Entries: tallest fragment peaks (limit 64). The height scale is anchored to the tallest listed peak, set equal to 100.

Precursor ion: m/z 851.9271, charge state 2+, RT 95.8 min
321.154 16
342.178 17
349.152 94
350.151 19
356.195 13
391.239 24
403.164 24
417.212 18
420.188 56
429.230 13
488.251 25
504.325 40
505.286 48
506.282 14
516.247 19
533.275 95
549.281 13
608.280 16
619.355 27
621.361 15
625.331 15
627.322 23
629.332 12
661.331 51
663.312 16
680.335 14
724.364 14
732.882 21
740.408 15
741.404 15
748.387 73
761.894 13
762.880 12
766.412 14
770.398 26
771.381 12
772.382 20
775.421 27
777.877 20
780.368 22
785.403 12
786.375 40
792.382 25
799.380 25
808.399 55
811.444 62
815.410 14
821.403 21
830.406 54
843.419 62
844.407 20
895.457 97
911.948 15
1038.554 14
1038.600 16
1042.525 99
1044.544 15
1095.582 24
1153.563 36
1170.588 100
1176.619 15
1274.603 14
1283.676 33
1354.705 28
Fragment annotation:
391.239,y3 +MLK
504.325,y4 +L
619.355,y5 +D
748.387,y6 +E
895.457,y7 +F
1042.525,y8 +F
1170.588,y9 +Q
1283.676,y10 +L
1354.705,y11 +A
770.398,y13²⁺ +GQ
349.152,b3 +YGQ
420.188,b4 +A
533.275,b5 +L
661.331,b6 +Q
808.399,b7 +F
1153.563,y9-NH3
732.882,y12-H2O²⁺
761.894,y13-NH3²⁺
403.164,b4-NH3
516.247,b5-NH3
321.154,a3
843.419,precursor-NH3²⁺
Possible sequences:
1) YGQALQFFEDLMLK | 99%
PTMs: none
Formula: C80H119N17O22S
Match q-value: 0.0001
Measured neutral mass: 1701.840 Da
Order not shown by the fragments: G2-Q3, M12-K14

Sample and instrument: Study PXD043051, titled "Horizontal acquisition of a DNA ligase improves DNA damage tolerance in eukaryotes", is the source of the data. This sample is of Adineta vaga origin. Protease used: trypsin. Analysis was carried out on timsTOF Pro.